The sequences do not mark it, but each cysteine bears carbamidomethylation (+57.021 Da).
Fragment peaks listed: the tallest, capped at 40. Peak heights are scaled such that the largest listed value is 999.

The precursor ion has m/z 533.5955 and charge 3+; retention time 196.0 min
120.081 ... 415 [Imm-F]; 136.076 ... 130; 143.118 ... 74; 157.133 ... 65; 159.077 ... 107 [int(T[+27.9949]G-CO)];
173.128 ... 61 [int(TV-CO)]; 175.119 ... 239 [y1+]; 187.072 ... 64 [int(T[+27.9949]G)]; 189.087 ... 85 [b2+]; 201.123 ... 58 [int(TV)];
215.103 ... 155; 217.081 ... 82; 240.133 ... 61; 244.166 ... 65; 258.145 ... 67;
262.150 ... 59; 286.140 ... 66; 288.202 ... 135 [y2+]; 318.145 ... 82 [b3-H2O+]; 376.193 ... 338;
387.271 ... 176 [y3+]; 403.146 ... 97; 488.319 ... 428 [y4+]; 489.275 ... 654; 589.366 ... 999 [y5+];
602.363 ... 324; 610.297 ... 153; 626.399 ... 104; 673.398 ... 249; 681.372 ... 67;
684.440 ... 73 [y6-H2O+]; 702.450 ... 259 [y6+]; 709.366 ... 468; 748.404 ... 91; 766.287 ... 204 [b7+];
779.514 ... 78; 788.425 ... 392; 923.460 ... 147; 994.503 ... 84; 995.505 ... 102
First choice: TSFT[+27.9949]GEDMLTTVLR
How sure: 60%
Runners-up: TS[+27.9949]FTGEDMLTTVLR 10%; T[+27.9949]SFTGEDMLTTVLR 10%
Observed mass: 1597.765 Da

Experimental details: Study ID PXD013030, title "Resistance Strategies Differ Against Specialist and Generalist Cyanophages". Experimental condition: organism: Synechococcus; treatment: cyanophage infection. Digestion enzyme: trypsin. Fragment spectra were generated by HCD and measured on Q Exactive.